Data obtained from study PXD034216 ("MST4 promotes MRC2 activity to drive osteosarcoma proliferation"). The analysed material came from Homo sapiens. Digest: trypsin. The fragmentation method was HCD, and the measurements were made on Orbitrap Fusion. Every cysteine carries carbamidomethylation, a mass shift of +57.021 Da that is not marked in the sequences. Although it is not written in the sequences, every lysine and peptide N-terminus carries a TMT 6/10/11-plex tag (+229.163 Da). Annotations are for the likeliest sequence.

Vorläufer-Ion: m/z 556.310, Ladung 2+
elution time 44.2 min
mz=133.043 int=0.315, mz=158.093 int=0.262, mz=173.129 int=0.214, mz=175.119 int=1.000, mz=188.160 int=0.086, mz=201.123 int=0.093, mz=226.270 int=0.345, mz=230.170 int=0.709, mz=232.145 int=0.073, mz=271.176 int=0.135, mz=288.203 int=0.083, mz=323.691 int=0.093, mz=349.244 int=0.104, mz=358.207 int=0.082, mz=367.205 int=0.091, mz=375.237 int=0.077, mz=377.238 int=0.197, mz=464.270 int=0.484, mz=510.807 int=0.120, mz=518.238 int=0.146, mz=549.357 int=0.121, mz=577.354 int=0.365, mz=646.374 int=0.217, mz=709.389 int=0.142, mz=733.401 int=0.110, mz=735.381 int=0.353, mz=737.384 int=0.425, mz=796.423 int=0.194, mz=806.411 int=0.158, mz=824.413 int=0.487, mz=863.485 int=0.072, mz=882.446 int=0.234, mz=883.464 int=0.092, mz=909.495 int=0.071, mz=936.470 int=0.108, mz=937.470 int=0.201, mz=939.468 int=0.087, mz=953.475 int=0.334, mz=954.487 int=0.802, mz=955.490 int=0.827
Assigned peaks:
| m/z | ion |
|---|---|
| 175.119 | y1 |
| 288.203 | y2 |
| 375.237 | y3 |
| 735.381 | y6 |
| 377.238 | b1 |
| 464.270 | b2 |
| 577.354 | b3 |
| 737.384 | b4 |
| 824.413 | b5 |
| 158.093 | y1-NH3 |
| 271.176 | y2-NH3 |
| 358.207 | y3-NH3 |
| 518.238 | y4-NH3 |
| 806.411 | b5-H2O |
| 349.244 | a1 |
| 549.357 | a3 |
| 709.389 | a4 |
| 796.423 | a5 |
| 173.129 | internal SL-CO |
| 201.123 | internal SL |
| 133.043 | imm(C(cam)) |
| 230.170 | cleaved tag |
Interpretation: FSLCSIR (confidence 99%)
Matched intensity: 61%
Cleavages seen: 6 of 6
Observed mass: 1110.605 Da